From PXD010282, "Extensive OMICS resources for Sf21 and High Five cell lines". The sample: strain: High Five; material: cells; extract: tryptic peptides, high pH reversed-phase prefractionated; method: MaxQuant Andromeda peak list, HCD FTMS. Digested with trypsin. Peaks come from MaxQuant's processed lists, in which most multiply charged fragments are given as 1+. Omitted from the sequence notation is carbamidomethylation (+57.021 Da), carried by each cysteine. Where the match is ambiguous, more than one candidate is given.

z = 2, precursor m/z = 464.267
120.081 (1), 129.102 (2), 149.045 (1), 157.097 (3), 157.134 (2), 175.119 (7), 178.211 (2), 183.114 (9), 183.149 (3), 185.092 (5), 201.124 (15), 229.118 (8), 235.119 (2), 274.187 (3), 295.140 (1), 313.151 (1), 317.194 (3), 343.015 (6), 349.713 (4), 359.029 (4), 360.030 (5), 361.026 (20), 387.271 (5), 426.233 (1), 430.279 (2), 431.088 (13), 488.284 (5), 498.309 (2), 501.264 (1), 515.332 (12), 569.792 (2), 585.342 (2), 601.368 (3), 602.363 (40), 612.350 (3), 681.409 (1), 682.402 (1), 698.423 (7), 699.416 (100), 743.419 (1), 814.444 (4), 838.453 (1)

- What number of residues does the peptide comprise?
  Peptide length = 8 residues.

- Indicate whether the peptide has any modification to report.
  No, none to report.

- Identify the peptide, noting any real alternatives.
  LDPSQLVR, probability 99%

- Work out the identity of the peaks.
  175.119	y1
274.187	y2
387.271	y3
515.332	y4
602.363	y5
699.416	y6
814.444	y7
229.118	b2
498.309	y4-NH3
585.342	y5-NH3
681.409	y6-H2O
201.124	a2
157.097	internal PS-CO
185.092	internal PS
295.140	internal PSQ-H2O
313.151	internal PSQ
426.233	internal PSQL

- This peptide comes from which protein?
  Ubiquitin carboxyl-terminal hydrolase (LOC113501723, A0A7E5WEZ2, Trichoplusia ni), residues 507 to 514.